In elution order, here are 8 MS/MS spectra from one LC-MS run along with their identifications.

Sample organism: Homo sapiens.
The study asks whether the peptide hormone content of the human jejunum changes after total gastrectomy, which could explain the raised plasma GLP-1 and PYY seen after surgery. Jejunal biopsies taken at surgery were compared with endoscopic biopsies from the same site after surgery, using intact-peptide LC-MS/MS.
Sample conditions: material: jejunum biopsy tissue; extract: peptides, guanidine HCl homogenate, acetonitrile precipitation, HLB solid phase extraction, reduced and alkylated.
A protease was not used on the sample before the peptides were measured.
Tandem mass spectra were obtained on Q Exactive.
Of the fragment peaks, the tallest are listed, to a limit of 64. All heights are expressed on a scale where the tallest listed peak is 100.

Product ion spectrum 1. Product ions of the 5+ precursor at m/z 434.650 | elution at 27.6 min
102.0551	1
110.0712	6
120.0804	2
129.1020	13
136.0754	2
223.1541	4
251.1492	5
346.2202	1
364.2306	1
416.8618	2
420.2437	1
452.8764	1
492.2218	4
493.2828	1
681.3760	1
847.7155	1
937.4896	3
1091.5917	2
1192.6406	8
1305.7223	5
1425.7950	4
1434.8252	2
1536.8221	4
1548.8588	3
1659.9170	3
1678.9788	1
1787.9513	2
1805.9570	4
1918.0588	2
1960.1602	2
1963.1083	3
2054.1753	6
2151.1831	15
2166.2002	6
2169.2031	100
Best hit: HIIEKDKITTRTLKARMD, good, 90%
Molecular formula: C93H165N29O28S | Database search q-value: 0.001
Peak annotations: 2169.2031 (p), 1192.6406 (y10), 110.0712 (Imm-H), 1305.7223 (y11), 251.1492 (b2), 223.1541 (a2), 492.2218 (y4), 1659.9170 (y14-17), 1548.8588 (y13), 1091.5917 (y9), 102.0551 (Imm-E), 346.2202 (b3-18), 364.2306 (b3)

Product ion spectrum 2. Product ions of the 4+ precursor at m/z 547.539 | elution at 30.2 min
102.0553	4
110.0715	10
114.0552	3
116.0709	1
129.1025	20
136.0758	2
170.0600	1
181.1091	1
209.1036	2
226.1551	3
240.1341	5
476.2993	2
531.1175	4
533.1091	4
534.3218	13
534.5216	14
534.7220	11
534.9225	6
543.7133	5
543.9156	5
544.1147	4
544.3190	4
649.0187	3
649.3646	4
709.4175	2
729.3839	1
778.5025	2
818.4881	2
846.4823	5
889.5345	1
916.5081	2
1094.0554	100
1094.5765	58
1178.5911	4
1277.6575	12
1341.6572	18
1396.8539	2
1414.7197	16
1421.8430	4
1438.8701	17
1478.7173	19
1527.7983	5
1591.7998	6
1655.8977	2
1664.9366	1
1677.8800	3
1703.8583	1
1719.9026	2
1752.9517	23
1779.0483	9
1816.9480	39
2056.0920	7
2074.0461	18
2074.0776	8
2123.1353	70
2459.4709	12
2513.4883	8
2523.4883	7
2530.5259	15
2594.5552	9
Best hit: [Acetyl]-AEKPKLHYSNIRGRM[Oxidation]ESI, good, 90%
Molecular formula: C94H155N29O29S | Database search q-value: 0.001
Peak annotations: 1816.9480 (y15), 1752.9517 (y15-64), 1478.7173 (y12), 1341.6572 (y11), 1414.7197 (y12-64), 1277.6575 (y11-64), 110.0715 (Imm-H), 2074.0776 (y17), 2056.0920 (y17-18), 1591.7998 (y13), 1527.7983 (y13-64), 846.4823 (b7), 1178.5911 (y10), 102.0553 (Imm-E), 114.0552 (b1), 649.0187 (y16^3+), 476.2993 (int. PKLH), 1719.9026 (y14), 709.4175 (b6), 818.4881 (a7), 136.0758 (Imm-Y), 1655.8977 (y14-64)

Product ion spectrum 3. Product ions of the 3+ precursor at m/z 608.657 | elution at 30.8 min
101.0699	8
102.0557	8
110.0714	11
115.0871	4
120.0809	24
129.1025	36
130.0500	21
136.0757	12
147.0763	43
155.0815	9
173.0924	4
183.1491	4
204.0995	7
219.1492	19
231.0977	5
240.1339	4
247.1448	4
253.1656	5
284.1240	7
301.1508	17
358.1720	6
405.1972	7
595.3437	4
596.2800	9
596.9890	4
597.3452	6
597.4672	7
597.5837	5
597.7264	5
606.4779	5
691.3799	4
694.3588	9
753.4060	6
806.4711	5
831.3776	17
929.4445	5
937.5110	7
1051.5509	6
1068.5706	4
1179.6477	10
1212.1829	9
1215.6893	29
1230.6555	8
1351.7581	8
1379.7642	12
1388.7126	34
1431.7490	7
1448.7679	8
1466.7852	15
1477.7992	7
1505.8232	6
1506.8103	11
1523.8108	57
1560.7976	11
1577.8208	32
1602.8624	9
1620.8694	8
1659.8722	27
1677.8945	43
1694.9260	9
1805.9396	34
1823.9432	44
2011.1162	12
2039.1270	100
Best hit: FVKRQFMNKSLSGPGQ, firm, 99%
Molecular formula: C81H130N24O22S | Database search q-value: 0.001
Peak annotations: 1523.8108 (b13), 147.0763 (y1), 1677.8945 (b15), 1577.8208 (y14), 1659.8722 (b15-18), 120.0809 (Imm-F), 130.0500 (y1-17), 219.1492 (a2), 301.1508 (y3), 1466.7852 (b12), 1379.7642 (b11), 1560.7976 (y14-17), 1179.6477 (b9), 1602.8624 (b14-18), 155.0815 (int. GP), 101.0699 (Imm-Q), 1620.8694 (b14), 1448.7679 (b12-18), 204.0995 (y2), 937.5110 (b7), 284.1240 (y3-17), 358.1720 (y4), 1505.8232 (b13-18), 753.4060 (b13-18^2+), 1051.5509 (b8), 806.4711 (b6), 247.1448 (b2)

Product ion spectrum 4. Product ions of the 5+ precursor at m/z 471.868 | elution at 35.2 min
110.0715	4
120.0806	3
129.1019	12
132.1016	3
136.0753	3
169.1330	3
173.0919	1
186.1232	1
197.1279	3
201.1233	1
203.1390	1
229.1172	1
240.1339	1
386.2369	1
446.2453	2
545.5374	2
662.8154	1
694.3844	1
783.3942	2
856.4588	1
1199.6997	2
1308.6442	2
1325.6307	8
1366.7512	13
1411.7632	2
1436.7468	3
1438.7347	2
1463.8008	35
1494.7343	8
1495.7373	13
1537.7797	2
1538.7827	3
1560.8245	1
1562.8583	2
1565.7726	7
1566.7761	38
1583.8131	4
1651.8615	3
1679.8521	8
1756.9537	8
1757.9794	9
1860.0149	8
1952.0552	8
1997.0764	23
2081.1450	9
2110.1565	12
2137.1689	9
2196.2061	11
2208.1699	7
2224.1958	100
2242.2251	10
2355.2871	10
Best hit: SGKIQKFKLREQMERHLNL, good, 90%
Molecular formula: C103H175N33O28S | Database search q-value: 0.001
Peak annotations: 2224.1958 (b18), 1997.0764 (b16), 2110.1565 (b17), 2196.2061 (a18), 2355.2871 (p), 1860.0149 (b15), 1952.0552 (y15-18), 110.0715 (Imm-H), 120.0806 (Imm-F), 132.1016 (y1), 1308.6442 (y10-17), 386.2369 (b4), 229.1172 (y2-17), 240.1339 (y4-17^2+)

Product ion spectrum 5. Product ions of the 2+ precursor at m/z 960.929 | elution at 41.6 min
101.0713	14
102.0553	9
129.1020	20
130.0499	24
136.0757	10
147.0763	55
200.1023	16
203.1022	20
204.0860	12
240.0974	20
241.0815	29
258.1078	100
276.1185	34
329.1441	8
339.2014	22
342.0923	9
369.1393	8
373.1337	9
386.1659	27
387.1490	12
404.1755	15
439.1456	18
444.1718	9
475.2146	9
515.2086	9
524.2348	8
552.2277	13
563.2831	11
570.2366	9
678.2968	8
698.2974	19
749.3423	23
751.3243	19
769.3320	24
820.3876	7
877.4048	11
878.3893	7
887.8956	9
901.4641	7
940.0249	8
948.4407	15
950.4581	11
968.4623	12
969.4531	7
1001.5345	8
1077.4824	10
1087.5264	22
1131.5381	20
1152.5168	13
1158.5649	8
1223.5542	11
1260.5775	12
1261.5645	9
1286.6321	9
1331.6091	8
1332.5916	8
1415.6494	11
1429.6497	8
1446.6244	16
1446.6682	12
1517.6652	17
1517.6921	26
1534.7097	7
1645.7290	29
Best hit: EDDPLQAKAYEADAQEQ, firm, 99%
Molecular formula: C80H121N21O34 | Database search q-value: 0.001
Peak annotations: 258.1078 (y2-18), 147.0763 (y1), 276.1185 (y2), 1645.7290 (b15), 386.1659 (y3-18), 769.3320 (b7), 130.0499 (y1-17), 339.2014 (int. PLQ), 1131.5381 (b10), 698.2974 (b6), 751.3243 (b7-18), 439.1456 (b4-18), 1517.6652 (b14), 1446.6244 (b13), 200.1023 (int. QA), 404.1755 (y3), 101.0713 (Imm-Q), 552.2277 (b5-18), 1152.5168 (y10), 387.1490 (y3-17), 1260.5775 (b11), 1446.6682 (y13-18), 968.4623 (b9), 950.4581 (b9-18), 1223.5542 (y11), 136.0757 (Imm-Y), 102.0553 (a1), 570.2366 (b5), 342.0923 (b3-18), 887.8956 (b16^2+), 444.1718 (int. DAQE), 475.2146 (y4), 329.1441 (int. AQE), 1331.6091 (b12)

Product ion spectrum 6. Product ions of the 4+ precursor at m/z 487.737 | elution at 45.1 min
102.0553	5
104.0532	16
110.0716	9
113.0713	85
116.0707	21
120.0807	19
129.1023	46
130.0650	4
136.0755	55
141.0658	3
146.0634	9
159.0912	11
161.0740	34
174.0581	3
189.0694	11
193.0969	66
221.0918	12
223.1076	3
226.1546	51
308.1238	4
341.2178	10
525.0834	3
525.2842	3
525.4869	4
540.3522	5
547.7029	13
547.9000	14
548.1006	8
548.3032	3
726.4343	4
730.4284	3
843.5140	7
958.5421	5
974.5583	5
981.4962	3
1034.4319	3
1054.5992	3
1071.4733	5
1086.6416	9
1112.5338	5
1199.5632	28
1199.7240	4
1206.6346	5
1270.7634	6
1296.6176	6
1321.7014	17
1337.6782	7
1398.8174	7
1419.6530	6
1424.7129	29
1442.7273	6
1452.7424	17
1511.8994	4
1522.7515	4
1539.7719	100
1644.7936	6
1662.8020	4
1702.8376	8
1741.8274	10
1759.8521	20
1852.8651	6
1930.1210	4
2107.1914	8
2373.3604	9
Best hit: GMGYSMYREFWAKPKP, firm, 99%
Molecular formula: C91H130N22O22S2 | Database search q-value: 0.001
Peak annotations: 1539.7719 (y12), 136.0755 (Imm-Y), 226.1546 (y2-18), 161.0740 (a2), 116.0707 (y1), 1759.8521 (y14), 120.0807 (Imm-F), 1452.7424 (y11), 1321.7014 (y10), 104.0532 (Imm-M), 159.0912 (Imm-W), 189.0694 (b2), 341.2178 (y3), 1741.8274 (y14-18), 1702.8376 (y13), 540.3522 (y5), 102.0553 (Imm-E), 308.1238 (int. GYS), 726.4343 (y6), 1522.7515 (y12-17)

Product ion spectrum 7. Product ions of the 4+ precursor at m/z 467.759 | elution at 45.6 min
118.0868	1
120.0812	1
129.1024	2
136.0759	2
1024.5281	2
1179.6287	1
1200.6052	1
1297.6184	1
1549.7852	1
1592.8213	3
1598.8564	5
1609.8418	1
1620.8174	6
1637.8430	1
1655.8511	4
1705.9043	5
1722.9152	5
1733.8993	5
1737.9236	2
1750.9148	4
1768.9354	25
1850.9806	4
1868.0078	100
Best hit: [Acetyl]-ARPGMERWRDRLALV, good, 90%
Molecular formula: C81H134N28O21S | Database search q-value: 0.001
Peak annotations: 1868.0078 (p), 1620.8174 (b13-17), 1598.8564 (y13), 1733.8993 (b14-17), 1750.9148 (b14), 1737.9236 (y14-17), 1637.8430 (b13), 1549.7852 (b12-17), 1609.8418 (a13), 118.0868 (y1), 1297.6184 (b10)

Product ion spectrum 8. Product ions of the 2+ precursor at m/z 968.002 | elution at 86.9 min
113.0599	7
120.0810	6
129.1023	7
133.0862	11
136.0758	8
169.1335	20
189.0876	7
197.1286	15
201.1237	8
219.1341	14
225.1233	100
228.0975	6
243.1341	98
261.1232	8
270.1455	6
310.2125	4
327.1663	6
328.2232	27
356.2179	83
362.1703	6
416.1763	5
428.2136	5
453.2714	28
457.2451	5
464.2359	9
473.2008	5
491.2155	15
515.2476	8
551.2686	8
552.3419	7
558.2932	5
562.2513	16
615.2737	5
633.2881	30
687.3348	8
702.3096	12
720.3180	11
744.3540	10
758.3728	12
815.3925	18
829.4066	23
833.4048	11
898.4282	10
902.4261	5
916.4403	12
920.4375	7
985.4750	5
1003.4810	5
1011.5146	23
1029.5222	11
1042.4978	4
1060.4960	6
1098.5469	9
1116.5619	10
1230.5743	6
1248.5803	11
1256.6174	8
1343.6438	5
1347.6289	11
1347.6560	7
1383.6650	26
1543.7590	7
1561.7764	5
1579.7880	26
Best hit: [Acetyl]-SLLPVPYTEAASLSTGSTV, good, 90%
Molecular formula: C86H139N19O31 | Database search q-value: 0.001
Peak annotations: 225.1233 (b2-18), 243.1341 (b2), 356.2179 (b3), 633.2881 (int. PYTEAA), 453.2714 (b4), 328.2232 (a3), 1579.7880 (y16), 1383.6650 (y14), 169.1335 (int. PV-28), 562.2513 (int. PYTEA), 491.2155 (int. PYTE), 197.1286 (int. PV), 219.1341 (y2), 464.2359 (y5), 551.2686 (y6), 201.1237 (y2-18), 136.0758 (Imm-Y), 261.1232 (int. PY), 687.3348 (int. PVPYTE), 552.3419 (b5), 189.0876 (int. ST), 362.1703 (int. PYT), 1561.7764 (y16-18), 558.2932 (int. PVPYT), 457.2451 (int. PVPY), 310.2125 (int. LPV)